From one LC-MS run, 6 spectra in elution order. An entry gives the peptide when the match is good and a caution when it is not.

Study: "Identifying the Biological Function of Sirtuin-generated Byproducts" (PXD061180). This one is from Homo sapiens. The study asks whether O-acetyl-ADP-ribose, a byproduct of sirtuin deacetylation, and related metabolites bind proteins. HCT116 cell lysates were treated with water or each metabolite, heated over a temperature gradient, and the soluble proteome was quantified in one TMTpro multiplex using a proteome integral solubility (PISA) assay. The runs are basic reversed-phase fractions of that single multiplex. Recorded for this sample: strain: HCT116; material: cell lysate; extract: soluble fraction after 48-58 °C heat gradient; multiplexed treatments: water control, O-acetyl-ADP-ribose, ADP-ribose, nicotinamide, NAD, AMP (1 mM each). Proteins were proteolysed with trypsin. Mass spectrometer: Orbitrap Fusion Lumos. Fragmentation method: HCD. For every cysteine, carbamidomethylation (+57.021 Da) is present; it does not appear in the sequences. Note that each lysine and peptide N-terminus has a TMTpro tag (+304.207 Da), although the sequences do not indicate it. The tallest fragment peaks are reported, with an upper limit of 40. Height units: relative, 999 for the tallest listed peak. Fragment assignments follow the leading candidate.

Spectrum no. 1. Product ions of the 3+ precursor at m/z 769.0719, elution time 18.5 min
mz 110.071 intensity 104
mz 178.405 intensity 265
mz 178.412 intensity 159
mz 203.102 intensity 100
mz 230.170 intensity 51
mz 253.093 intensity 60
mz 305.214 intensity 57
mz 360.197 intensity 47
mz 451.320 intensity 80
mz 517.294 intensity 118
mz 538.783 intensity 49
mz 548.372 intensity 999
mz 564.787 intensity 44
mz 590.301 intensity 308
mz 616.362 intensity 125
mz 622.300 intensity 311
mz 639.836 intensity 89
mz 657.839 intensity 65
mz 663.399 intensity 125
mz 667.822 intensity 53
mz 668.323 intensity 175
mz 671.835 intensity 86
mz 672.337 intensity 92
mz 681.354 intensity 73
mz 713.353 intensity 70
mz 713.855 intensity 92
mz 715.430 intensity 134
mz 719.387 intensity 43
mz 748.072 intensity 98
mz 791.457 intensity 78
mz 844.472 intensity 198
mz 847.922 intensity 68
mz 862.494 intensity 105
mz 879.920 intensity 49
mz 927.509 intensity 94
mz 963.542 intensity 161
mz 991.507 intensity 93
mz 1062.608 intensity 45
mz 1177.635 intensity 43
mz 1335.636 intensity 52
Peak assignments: 110.07 -> imm H, 253.09 -> internal HD, 305.21 -> whole tag, 451.32 -> y1, 517.29 -> b2, 548.37 -> y2, 564.79 -> b7^2+, 616.36 -> b3, 622.30 -> b8^2+, 663.40 -> y3, 671.84 -> b9^2+, 672.34 -> b9^2+ iso1, 713.35 -> b10-H2O^2+, 713.86 -> b10-H2O^2+ iso1, 715.43 -> b4, 791.46 -> y4, 844.47 -> b5, 862.49 -> y5, 927.51 -> b6-CH4SO, 963.54 -> y6, 991.51 -> b6, 1062.61 -> y7, 1177.64 -> y8
Peptide: PDVVEM[+15.9949]HDVTAQDPK
Conf.: secure
Mass error: +0.9 ppm
Share of listed intensity explained: 66%
Backbone bonds with an ion: 13 of 14
Taxon: Homo sapiens

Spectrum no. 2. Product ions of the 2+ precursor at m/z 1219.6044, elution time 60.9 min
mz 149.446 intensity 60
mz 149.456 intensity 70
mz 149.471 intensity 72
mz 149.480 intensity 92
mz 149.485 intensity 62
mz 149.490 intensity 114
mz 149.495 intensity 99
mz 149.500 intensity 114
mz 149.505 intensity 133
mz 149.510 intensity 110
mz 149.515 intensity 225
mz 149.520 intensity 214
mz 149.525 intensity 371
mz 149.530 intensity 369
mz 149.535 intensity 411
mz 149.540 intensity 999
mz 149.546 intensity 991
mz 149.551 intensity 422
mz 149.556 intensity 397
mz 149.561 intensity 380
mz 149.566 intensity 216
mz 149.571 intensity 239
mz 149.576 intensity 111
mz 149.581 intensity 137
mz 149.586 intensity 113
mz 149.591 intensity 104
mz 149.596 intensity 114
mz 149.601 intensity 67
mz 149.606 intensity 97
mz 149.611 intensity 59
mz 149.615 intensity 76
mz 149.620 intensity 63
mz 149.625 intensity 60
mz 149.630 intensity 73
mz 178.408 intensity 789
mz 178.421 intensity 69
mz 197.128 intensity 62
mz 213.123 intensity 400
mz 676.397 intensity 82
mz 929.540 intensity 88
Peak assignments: 213.12 -> y2, 676.40 -> b4, 929.54 -> b7
Peptide: SNGLGPVM[+15.9949]SGNTAYPVISCPP
Conf.: uncertain

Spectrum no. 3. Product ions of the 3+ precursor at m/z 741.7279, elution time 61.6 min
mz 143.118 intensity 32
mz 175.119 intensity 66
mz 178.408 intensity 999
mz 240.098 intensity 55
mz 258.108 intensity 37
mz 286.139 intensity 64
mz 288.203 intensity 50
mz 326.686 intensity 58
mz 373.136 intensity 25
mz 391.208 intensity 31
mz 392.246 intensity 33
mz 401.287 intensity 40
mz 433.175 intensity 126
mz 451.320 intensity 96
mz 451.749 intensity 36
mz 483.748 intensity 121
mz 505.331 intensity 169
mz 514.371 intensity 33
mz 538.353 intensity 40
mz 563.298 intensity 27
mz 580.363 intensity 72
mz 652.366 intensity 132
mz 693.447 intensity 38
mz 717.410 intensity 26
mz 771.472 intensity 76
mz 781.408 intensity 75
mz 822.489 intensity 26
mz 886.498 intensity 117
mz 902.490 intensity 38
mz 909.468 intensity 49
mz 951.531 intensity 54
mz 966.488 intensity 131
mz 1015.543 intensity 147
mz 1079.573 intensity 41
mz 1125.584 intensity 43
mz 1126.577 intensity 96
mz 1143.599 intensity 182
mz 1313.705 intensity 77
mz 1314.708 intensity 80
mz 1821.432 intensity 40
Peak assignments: 175.12 -> y1, 240.10 -> internal EQ-H2O, 258.11 -> internal EQ, 288.20 -> y2, 373.14 -> internal QED, 392.25 -> b1, 401.29 -> y3, 505.33 -> b2, 514.37 -> y4, 563.30 -> y9-H2O^2+, 652.37 -> b3, 717.41 -> b4-CH4SO, 771.47 -> y6, 781.41 -> b4, 886.50 -> y7, 902.49 -> b6-CH4SO, 909.47 -> b5, 966.49 -> b6, 1015.54 -> y8, 1079.57 -> b7, 1125.58 -> y9-H2O, 1126.58 -> y9-NH3, 1143.60 -> y9, 1313.71 -> y11, 1314.71 -> y11 iso1
Peptide: SLM[+15.9949]EQGIQEDEQLLLR picked at isotope +1
Conf.: secure
Share of listed intensity explained: 50%
Backbone bonds with an ion: 14 of 15
Taxon: Homo sapiens

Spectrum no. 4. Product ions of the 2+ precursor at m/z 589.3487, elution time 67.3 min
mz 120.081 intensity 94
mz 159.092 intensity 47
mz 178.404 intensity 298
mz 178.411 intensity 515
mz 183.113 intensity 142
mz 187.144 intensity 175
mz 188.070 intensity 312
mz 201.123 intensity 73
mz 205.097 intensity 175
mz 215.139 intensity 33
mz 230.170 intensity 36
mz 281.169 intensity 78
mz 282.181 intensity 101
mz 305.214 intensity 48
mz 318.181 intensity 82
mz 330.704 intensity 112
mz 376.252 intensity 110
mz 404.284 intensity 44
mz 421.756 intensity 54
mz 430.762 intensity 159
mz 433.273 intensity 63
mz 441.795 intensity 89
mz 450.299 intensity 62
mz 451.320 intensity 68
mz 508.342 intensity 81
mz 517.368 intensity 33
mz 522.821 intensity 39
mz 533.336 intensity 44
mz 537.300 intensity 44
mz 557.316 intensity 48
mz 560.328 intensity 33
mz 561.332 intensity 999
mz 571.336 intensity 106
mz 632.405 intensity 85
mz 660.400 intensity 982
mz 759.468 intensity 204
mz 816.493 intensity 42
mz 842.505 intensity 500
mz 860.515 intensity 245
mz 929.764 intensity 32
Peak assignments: 159.09 -> imm W, 183.11 -> internal VT-H2O, 187.14 -> internal TI-CO, 201.12 -> internal VT, 205.10 -> y1, 215.14 -> internal TI, 305.21 -> whole tag, 318.18 -> y2, 376.25 -> b1, 433.27 -> b2, 533.34 -> a3, 561.33 -> b3, 632.41 -> a4, 660.40 -> b4, 759.47 -> b5, 842.51 -> b6-H2O, 860.52 -> b6
Peptide: AGQVVTIW
Conf.: secure
Mass error: +0.1 ppm
Share of listed intensity explained: 62%
Backbone bonds with an ion: 7 of 7
Taxon: Homo sapiens
Termini: one end was not made by the enzyme

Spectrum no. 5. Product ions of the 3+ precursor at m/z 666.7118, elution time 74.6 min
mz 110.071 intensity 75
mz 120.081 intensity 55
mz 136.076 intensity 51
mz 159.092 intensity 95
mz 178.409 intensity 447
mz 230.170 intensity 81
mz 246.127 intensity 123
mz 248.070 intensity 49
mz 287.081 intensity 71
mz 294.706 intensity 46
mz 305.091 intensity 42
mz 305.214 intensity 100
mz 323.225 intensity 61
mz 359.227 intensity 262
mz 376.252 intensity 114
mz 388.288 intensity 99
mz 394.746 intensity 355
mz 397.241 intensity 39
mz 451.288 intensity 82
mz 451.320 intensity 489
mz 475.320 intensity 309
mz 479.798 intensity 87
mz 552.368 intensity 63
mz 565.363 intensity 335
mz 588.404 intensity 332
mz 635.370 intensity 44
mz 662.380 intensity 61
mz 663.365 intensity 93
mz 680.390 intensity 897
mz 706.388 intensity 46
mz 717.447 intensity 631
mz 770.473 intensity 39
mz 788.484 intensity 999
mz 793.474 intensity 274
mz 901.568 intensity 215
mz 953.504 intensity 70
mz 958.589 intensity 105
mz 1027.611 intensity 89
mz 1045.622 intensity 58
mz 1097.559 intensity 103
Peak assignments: 248.07 -> internal SC, 287.08 -> internal GSC-H2O, 305.09 -> internal GSC, 305.21 -> whole tag, 376.25 -> b1, 397.24 -> y4^2+, 451.32 -> y1, 475.32 -> b2, 565.36 -> y2, 588.40 -> b3, 662.38 -> y3-H2O, 663.37 -> y3-NH3, 680.39 -> y3, 717.45 -> b4, 770.47 -> b5-H2O, 788.48 -> b5, 793.47 -> y4, 901.57 -> b6, 953.50 -> y5, 958.59 -> b7, 1027.61 -> b8-H2O, 1045.62 -> b8, 1097.56 -> y7
Peptide: AVLEALGSCLN[+0.9840]NK
Conf.: probable
Mass error: +1.2 ppm
Share of listed intensity explained: 73%
Backbone bonds with an ion: 12 of 12
Taxon: Homo sapiens

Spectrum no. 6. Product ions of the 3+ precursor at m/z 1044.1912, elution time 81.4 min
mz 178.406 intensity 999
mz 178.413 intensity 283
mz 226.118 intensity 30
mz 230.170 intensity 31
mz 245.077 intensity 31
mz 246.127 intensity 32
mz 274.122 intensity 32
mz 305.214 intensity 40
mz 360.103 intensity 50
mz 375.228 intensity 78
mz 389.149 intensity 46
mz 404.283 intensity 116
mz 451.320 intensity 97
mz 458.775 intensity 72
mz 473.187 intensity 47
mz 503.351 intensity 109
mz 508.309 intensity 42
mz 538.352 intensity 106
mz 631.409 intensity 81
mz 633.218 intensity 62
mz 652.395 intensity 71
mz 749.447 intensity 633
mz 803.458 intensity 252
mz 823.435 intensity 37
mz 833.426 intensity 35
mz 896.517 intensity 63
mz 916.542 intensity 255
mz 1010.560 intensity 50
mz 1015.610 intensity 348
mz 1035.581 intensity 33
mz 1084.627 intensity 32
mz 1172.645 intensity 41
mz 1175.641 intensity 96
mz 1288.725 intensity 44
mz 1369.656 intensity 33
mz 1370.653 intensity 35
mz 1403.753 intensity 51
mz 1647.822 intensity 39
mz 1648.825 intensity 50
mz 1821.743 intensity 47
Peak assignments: 245.08 -> internal DE, 246.13 -> internal CL-CO, 274.12 -> internal CL, 305.21 -> whole tag, 360.10 -> internal DED, 375.23 -> y4^2+, 389.15 -> internal CLD, 404.28 -> b1, 451.32 -> y1, 473.19 -> internal LDED, 503.35 -> b2, 538.35 -> y2, 631.41 -> b3, 652.40 -> y3, 749.45 -> y4, 803.46 -> b5, 896.52 -> y5, 916.54 -> b6, 1010.56 -> y6, 1015.61 -> b7, 1175.64 -> b8, 1288.73 -> b9, 1369.66 -> y9, 1370.65 -> y9 iso1, 1403.75 -> b10, 1647.82 -> b12, 1648.83 -> b12 iso1
Peptide: VVQGDLVCLDEDIDDENFPNSK picked at isotope +1
Conf.: secure
Share of listed intensity explained: 62%
Backbone bonds with an ion: 17 of 21
Taxon: Homo sapiens